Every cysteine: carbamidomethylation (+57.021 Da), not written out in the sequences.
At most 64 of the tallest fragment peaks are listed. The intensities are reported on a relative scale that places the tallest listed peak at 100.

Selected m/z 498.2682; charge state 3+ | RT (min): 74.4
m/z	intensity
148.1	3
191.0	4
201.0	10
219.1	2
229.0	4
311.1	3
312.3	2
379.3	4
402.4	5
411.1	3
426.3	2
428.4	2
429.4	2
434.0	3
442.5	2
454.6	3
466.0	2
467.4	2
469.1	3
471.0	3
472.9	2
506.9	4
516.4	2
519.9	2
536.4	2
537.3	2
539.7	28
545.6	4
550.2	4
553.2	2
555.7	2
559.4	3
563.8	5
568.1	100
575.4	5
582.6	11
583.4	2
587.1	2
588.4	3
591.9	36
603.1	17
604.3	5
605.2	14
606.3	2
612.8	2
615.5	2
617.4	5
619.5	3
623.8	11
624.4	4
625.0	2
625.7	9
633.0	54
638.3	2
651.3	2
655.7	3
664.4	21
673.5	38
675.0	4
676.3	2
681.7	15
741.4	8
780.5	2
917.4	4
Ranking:
1. DLTVKLAKPTN[Deamidated]YE 0.98
PTMs: deamidation on N11
Theoretical neutral mass: 1491.7821 Da
Mass error: +0.5 ppm
Backbone bonds with an ion: 4 of 12
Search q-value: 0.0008
Neutral mass: 1491.783 Da
Stretches of unproven order: D1-L2, T3-A7, K8-N11
Peak labels: 148.1: y1+, 201.0: a2+, 229.0: b2+, 311.1: y2+, 411.1: b4-H2O+, 582.6: y10++ or b11-H2O++, 591.9: b11++, 623.8: y11-H2O++, 633.0: y11++, 664.4: b12-H2O++, 673.5: b12++, 741.4: b7+

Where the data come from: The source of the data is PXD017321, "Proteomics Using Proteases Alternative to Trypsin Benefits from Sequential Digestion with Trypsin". Species: Schizosaccharomyces pombe OY26. Conditions of this sample: strain: oy26; material: whole cell lysate; extract: in-gel digest with AspN. Proteolytic enzyme: Asp-N. The mass spectrometer used was LTQ Orbitrap Elite, with CID as the fragmentation method. MS2 resolution: low (0.5 m/z tolerance).